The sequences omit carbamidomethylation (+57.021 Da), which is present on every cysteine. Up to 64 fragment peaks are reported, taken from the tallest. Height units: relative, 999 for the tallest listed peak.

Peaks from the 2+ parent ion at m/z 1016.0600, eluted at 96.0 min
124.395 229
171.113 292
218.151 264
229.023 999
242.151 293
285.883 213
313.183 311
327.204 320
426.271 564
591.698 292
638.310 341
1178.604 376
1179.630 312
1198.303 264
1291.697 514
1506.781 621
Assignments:
218.151 → y2 +AK
638.310 → y5 +QEY
1178.604 → y10
1291.697 → y11 +I
1506.781 → y13 +SQ
171.113 → b2 +VA
242.151 → b3 +A
313.183 → b4 +A
426.271 → b5 +L
327.204 → internal AAAL
Putative peptide: VAAALVSQIQLEAVQEYAK
Conf.: confident
Modified residues: none
Molecular formula: C91H151N23O29
Mass error: +0.3 ppm
Bond coverage: 9 of 18
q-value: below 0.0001
Source protein: A-kinase anchor protein 9 (AKAP9, Q99996)
Residues: 2551-2569
Species: Homo sapiens
Stretches of unproven order: V1-A2, S7-Q8, Q10-V14, Q15-Y17, A18-K19

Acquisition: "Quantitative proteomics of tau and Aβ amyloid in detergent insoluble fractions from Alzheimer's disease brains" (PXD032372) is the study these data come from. Source organism: Homo sapiens. Experimental condition: material: frontal cortex; clinical group: Alzheimer's disease. Digest: trypsin. The measurements used Orbitrap Eclipse as the mass spectrometer and HCD for fragmentation.